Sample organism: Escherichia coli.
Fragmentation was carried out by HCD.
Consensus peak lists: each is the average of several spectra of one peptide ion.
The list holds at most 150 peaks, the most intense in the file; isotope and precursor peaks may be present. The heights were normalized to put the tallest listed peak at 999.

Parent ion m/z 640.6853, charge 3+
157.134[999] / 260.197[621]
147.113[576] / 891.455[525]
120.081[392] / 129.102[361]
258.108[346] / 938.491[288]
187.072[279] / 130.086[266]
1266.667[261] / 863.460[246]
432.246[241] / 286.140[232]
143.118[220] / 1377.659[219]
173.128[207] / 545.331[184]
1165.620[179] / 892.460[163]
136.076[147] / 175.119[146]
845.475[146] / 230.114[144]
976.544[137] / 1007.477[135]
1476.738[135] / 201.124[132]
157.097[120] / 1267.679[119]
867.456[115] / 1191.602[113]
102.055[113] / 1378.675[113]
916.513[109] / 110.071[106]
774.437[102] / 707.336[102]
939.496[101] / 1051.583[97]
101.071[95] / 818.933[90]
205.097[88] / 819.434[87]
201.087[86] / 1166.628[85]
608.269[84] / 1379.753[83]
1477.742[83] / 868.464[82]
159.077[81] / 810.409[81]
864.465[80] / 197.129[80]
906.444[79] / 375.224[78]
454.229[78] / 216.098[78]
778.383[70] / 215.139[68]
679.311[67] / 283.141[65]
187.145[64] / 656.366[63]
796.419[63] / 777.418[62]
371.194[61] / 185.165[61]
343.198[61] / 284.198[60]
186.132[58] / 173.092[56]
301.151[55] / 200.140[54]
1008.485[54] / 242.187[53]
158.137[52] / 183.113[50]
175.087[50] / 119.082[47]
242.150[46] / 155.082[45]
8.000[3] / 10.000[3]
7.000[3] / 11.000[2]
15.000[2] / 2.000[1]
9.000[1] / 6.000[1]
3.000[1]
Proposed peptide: LAVGEALTNIAATQIGDIK with a sodium ion in place of a proton (+21.982 Da) (unlocalised) (very high)
Protein: Phosphoribosylformylglycinamidine synthase (purL, P15254) | Protein positions: 714-732 | Species: Escherichia coli
Annotated peaks: 157.134 (a2), 260.197 (y2), 147.113 (y1), 129.102 (y1-H2O), 258.108 (internal-GEA), 938.491 (y9), 130.086 (y1-NH3), 1266.667 (y12), 286.140 (internal-VGE), 1165.620 (y11), 1267.679 (y12+i), 867.456 (y8), 102.055 (immonium E), 939.496 (y9+i), 1051.583 (y10), 101.071 (immonium Q), 818.933 (y16²⁺), 819.434 (y16²⁺+i), 1166.628 (y11+i), 1379.753 (y13), 868.464 (y8+i), 454.229 (y4), 283.141 (internal-ATQ-H2O), 796.419 (y7), 371.194 (internal-GEAL), 343.198 (internal-TQI), 284.198 (b3), 301.151 (internal-ATQ), 242.187 (y2-H2O), 158.137 (a2+i)